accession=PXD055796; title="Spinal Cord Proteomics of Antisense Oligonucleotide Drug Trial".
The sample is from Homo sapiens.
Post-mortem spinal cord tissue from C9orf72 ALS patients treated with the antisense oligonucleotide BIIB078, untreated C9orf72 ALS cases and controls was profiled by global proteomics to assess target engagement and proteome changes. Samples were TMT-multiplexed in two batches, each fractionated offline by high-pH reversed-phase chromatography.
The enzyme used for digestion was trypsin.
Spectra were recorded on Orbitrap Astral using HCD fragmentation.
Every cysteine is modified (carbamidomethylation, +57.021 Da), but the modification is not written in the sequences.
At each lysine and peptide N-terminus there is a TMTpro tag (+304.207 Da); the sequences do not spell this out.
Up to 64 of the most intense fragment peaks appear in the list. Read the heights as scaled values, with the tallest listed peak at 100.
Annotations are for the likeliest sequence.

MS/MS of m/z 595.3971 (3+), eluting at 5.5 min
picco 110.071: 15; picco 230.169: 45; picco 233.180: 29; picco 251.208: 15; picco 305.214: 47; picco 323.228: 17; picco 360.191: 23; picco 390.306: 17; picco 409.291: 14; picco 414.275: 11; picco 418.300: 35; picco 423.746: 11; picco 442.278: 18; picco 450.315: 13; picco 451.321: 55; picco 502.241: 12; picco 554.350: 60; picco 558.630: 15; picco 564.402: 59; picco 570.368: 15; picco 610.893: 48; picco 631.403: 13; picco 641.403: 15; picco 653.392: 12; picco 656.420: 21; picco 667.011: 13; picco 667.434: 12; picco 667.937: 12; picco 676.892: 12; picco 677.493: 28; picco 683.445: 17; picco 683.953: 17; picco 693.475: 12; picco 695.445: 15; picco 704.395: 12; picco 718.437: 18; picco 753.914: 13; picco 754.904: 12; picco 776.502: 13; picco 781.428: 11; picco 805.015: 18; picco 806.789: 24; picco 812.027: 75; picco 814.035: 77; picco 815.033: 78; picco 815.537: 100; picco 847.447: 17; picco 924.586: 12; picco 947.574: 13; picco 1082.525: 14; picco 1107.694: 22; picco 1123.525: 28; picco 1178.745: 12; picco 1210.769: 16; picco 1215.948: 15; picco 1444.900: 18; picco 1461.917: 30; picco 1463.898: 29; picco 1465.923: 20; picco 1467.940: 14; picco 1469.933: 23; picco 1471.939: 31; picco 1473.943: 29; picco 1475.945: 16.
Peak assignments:
y1 +K: 451.32
y2 +I: 564.40
y3 +I: 677.49
y6 2+ +KQE: 683.95
b1 +I: 418.30
b4 +KQE: 1107.69
b4 2+: 554.35
b5 2+ +I: 610.89
b6 2+ +I: 667.43
a1: 390.31
intact tag: 305.21
b6 2+ 13C: 667.94
Candidates:
1) IKQEIIK [uncertain]
2) IEKQILK [outside chance]
The evidence is split between these peptides.